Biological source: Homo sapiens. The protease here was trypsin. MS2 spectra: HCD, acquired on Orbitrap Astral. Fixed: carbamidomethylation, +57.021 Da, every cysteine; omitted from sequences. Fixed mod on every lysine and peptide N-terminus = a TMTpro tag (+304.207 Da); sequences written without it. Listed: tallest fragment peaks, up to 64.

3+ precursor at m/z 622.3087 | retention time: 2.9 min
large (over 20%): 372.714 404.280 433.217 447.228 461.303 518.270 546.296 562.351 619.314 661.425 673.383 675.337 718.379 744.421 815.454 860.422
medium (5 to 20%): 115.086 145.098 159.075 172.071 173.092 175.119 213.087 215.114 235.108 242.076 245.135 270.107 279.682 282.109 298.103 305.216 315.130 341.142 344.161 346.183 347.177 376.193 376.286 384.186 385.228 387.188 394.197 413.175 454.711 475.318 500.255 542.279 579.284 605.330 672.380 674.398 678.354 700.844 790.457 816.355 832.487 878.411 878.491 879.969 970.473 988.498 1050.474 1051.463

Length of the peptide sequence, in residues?
17 amino acid residues.

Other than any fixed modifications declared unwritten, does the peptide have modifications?
No modifications to list.

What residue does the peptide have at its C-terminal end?
R (arginine).

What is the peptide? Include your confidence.
VGPDAAGDCVTAASGGR (0.99)

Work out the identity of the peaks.
mz,ion
145.098,TA-CO internal
159.075,AS internal
173.092,TA internal
175.119,y_1
213.087,PD internal
215.114,y_2-NH3
270.107,GPD internal
305.216,tag ion
315.130,DAAG internal
341.142,GPDA internal
376.193,y_4
376.286,a_1
404.280,b_1
447.228,y_5
461.303,b_2
500.255,y_6-H2O
518.270,y_6
619.314,y_7
673.383,b_4
718.379,y_8
744.421,b_5
815.454,b_6
878.411,y_9
1050.474,y_11